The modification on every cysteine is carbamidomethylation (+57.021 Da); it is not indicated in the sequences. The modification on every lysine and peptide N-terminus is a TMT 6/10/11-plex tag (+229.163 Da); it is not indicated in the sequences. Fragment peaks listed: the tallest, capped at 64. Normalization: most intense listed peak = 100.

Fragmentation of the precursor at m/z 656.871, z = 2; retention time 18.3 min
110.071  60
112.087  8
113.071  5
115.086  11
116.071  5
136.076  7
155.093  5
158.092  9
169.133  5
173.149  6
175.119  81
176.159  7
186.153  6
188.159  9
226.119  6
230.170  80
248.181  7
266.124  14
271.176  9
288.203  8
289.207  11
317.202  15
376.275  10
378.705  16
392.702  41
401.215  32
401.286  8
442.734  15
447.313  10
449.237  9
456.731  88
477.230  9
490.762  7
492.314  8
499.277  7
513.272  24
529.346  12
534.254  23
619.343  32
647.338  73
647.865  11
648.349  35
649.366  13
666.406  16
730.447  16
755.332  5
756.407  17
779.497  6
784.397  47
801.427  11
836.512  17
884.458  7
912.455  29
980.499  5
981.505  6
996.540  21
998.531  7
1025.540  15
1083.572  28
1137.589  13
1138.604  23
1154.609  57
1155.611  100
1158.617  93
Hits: {"SCGLHQLLR": 0.99}
Measured neutral mass: 1311.727 Da
Order taken from the database: none
What each peak is:
110.071  60 [imm(H)]
112.087  8 [imm(R-NH3)]
113.071  5 [unassigned]
115.086  11 [unassigned]
116.071  5 [unassigned]
136.076  7 [unassigned]
155.093  5 [unassigned]
158.092  9 [y1-NH3]
169.133  5 [unassigned]
173.149  6 [unassigned]
175.119  81 [y1]
176.159  7 [unassigned]
186.153  6 [unassigned]
188.159  9 [unassigned]
226.119  6 [unassigned]
230.170  80 [whole tag]
248.181  7 [unassigned]
266.124  14 [int HQ]
271.176  9 [y2-NH3]
288.203  8 [y2]
289.207  11 [a1]
317.202  15 [b1]
376.275  10 [unassigned]
378.705  16 [unassigned]
392.702  41 [b5++]
401.215  32 [unassigned]
401.286  8 [y3]
442.734  15 [unassigned]
447.313  10 [unassigned]
449.237  9 [a2]
456.731  88 [b6++]
477.230  9 [b2]
490.762  7 [unassigned]
492.314  8 [unassigned]
499.277  7 [unassigned]
513.272  24 [b7++]
529.346  12 [y4]
534.254  23 [b3]
619.343  32 [a4]
647.338  73 [b4]
647.865  11 [precursor-H2O++]
648.349  35 [unassigned]
649.366  13 [unassigned]
666.406  16 [y5]
730.447  16 [unassigned]
755.332  5 [unassigned]
756.407  17 [a5]
779.497  6 [unassigned]
784.397  47 [b5]
801.427  11 [unassigned]
836.512  17 [y7]
884.458  7 [a6]
912.455  29 [b6]
980.499  5 [unassigned]
981.505  6 [unassigned]
996.540  21 [y8]
998.531  7 [unassigned]
1025.540  15 [b7]
1083.572  28 [unassigned]
1137.589  13 [unassigned]
1138.604  23 [unassigned]
1154.609  57 [unassigned]
1155.611  100 [unassigned]
1158.617  93 [unassigned]

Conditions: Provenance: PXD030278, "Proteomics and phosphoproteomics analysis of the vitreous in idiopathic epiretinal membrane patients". This one is from Homo sapiens. The sample: material: vitreous humor. Digestion was done with trypsin. Instrument and fragmentation method: Orbitrap Exploris 480, HCD.